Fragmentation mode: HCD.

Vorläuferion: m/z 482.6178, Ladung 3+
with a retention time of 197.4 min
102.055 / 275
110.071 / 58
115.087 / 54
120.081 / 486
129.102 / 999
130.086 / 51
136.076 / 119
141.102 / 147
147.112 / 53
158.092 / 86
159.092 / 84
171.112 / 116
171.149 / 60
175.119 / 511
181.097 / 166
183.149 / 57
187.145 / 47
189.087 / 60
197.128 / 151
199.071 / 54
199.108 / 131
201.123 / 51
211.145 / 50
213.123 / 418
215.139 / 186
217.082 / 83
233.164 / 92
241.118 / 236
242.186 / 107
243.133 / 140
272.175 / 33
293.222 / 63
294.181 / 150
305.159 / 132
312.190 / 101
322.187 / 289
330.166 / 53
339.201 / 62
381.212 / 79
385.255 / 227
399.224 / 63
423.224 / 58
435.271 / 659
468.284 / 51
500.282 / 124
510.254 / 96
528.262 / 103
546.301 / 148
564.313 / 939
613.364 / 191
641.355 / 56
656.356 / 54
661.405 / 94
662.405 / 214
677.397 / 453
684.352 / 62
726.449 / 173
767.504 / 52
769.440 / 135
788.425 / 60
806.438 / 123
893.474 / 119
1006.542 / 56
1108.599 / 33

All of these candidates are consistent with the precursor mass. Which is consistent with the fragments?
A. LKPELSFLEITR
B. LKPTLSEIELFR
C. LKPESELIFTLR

The answer is B. Totals of matched b and y ions: 3 for A, 10 for B and 5 for C.

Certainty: confident
Ions assigned: 102.055 (imm. E); 120.081 (imm. F); 158.092 (y1-NH3); 171.112 (int. PT-CO); 175.119 (y1); 181.097 (int. PT-H2O); 187.145 (int. TL-CO); 189.087 (int. SE-CO); 197.128 (int. TL-H2O); 199.071 (int. SE-H2O); 199.108 (int. PT); 201.123 (int. LS); 215.139 (int. TL); 217.082 (int. SE); 242.186 (b2); 243.133 (int. EI); 305.159 (y2-NH3); 312.190 (b6-NH3++); 322.187 (y2); 330.166 (int. LSE); 339.201 (y5++); 399.224 (int. PTLS); 435.271 (y3); 528.262 (int. PTLSE); 546.301 (y4-H2O); 564.313 (y4); 677.397 (y5); 769.440 (b7); 788.425 (y6-H2O); 806.438 (y6); 893.474 (y7)